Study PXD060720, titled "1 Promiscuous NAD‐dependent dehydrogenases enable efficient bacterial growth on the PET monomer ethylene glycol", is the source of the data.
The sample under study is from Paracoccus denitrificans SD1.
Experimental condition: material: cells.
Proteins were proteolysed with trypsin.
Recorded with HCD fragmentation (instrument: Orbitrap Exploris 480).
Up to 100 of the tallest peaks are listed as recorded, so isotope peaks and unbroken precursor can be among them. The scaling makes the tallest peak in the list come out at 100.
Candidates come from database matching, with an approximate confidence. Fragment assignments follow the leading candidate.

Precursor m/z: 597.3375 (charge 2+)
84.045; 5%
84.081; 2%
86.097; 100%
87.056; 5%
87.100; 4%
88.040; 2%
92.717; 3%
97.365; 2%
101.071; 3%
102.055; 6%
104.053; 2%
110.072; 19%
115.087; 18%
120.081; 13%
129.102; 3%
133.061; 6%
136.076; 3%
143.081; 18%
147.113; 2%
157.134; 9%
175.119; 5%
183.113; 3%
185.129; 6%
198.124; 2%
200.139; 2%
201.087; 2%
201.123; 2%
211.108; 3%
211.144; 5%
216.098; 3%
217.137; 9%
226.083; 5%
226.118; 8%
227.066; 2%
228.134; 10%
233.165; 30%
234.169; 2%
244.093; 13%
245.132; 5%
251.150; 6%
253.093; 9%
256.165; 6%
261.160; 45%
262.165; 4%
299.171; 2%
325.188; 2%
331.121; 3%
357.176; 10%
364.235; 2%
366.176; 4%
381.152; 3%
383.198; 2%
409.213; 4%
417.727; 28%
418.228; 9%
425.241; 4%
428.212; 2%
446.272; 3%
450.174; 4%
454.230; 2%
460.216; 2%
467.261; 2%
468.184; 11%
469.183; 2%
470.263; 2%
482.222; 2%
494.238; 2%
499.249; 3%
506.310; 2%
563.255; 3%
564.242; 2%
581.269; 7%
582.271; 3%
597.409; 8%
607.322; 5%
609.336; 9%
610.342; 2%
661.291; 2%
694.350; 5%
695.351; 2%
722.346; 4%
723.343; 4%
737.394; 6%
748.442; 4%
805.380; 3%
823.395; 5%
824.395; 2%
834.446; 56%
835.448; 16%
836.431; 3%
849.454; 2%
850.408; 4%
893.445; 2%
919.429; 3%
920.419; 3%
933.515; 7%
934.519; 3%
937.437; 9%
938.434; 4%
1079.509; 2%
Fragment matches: 84.045 immonium Q-NH3, 86.097 immonium L/I, 87.100 immonium L/I 13C, 101.071 immonium Q, 120.081 immonium F, 136.076 immonium Y, 157.134 internal-AL-CO, 175.119 y1, 183.113 internal-LS-H2O, 185.129 internal-AL, 198.124 internal-PQ-CO, 201.123 internal-LS, 226.118 internal-PQ, 233.165 a2, 234.169 a2 13C, 261.160 b2, 262.165 b2 13C, 325.188 internal-VPQ, 409.213 y7-NH3 2+, 417.727 y7 2+, 418.228 y7 2+ 13C, 446.272 y4, 460.216 internal-PQYA, 467.261 y8 2+, 609.336 y5, 610.342 y5 13C, 737.394 y6, 834.446 y7, 835.448 y7 13C, 933.515 y8, 934.519 y8 13C
Ranked matches:
  LFVPQYALSR (99%)
PTMs: none
Monoisotopic mass: 1192.6604 Da
Precursor error: +0.0 ppm
Intensity explained: 55%
Backbone bonds with an ion: 6 of 9
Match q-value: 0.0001
Protein match: Transcriptional regulator, MarR family (Pden_0295, A1AYR5)
Neutral mass: 1192.660 Da